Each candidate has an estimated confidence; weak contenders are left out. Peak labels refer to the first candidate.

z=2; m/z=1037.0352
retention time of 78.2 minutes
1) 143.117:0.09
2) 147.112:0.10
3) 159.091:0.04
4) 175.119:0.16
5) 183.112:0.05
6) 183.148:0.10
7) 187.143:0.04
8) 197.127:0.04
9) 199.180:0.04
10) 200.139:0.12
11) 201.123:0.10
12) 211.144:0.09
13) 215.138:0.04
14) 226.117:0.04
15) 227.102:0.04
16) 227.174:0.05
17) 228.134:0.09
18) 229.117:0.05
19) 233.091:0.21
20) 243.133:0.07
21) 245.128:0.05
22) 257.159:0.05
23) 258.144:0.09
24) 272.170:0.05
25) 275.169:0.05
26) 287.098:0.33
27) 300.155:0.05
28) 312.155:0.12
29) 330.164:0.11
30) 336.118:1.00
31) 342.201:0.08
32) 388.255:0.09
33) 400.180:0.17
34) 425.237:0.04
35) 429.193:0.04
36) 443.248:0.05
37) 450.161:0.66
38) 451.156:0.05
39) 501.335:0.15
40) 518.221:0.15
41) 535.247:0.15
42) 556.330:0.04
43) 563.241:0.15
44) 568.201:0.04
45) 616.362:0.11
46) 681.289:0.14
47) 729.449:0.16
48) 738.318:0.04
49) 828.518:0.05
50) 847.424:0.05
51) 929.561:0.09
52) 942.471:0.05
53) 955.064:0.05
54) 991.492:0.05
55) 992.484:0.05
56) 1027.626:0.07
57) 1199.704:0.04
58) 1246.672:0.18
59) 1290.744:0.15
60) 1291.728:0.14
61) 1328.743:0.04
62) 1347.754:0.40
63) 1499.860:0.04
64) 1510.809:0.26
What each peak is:
- y1, 147.112
- y2, 275.169
- y3, 388.255
- y4, 501.335
- y5, 616.362
- y6, 729.449
- y7, 828.518
- y8, 929.561
- y11, 1290.744
- y12, 1347.754
- y13, 1510.809
- b2, 336.118
- b3, 450.161
- b4, 563.241
- y2-H2O, 257.159
- y2-NH3, 258.144
- a4, 535.247
- int. TV-H2O, 183.112
- int. LL-CO, 199.180
- int. NL-CO, 200.139
- int. TV, 201.123
- int. LL, 227.174
- int. NL, 228.134
- int. LD, 229.117
- int. LDL, 342.201
Leading candidate: [Carbamidomethyl]-YDNLYGPTYTVLDLLQK
ID confidence: likely
Not ruled out: YD[Carbamidomethyl]NLYGPTYTVLDLLQK - unlikely

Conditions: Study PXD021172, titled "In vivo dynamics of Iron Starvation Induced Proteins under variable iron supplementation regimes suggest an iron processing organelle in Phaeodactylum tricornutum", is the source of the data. Taxonomy: Phaeodactylum tricornutum. Protease for the digest: trypsin. Which instrument? Q Exactive Plus.